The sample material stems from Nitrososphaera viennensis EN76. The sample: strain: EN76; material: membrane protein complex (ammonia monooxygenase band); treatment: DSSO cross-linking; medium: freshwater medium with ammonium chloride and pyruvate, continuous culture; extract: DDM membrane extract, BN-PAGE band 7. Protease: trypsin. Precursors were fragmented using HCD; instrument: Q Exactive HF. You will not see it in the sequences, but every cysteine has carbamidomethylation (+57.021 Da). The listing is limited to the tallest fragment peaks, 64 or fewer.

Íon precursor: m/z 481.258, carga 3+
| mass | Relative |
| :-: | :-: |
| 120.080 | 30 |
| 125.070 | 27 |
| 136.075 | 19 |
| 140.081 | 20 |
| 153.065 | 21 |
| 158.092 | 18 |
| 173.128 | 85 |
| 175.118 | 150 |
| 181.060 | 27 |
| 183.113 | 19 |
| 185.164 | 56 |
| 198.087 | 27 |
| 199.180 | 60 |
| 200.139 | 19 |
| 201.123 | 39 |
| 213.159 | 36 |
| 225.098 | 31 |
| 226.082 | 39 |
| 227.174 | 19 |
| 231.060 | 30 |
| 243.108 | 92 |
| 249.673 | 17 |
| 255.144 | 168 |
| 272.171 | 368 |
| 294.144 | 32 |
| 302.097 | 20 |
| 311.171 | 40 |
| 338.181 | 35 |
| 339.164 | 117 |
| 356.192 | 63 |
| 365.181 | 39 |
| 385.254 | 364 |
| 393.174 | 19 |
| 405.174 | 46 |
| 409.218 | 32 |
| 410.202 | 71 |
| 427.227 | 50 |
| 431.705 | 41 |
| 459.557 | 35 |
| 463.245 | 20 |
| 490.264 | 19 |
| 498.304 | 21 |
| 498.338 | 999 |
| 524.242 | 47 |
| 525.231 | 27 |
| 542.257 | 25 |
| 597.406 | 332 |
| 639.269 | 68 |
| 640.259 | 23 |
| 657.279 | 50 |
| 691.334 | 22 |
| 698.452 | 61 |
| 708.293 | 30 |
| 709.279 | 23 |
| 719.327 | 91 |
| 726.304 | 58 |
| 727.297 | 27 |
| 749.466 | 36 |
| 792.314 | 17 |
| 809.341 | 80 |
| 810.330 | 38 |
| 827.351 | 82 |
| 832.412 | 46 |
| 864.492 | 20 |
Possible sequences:
1. QNLADDSTVLIPR: 99%
Elemental formula: C61H104N18O22; Monoisotopic mass: 1440.7573 Da; Share of listed intensity explained: 80%; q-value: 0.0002; Organism: Nitrososphaera viennensis; Order not shown by the fragments: Q1-N2
Ion assignments:
- 498.338: y4+
- 272.171: y2+
- 385.254: y3+
- 597.406: y5+
- 255.144: y2-NH3+
- 175.118: y1+
- 339.164: b3-NH3+
- 243.108: b2+
- 173.128: int TV-CO
- 827.351: b8-H2O+
- 410.202: b4-NH3+
- 639.269: b6-H2O+
- 356.192: b3+
- 698.452: y6+
- 199.180: int LI-CO
- 726.304: b7-H2O+
- 185.164: int VL-CO
- 427.227: b4+
- 657.279: b6+
- 524.242: b5-H2O+
- 226.082: b2-NH3+
- 201.123: int TV
- 213.159: int VL
- 338.181: b3-H2O+
- 409.218: b4-H2O+
- 225.098: b2-H2O+
- 231.060: int DD
- 525.231: b5-NH3+
- 542.257: b5+
- 640.259: b6-NH3+
- 302.097: int ADD
- 183.113: int TV-H2O
- 227.174: int LI
- 158.092: y1-NH3+
- 249.673: y4++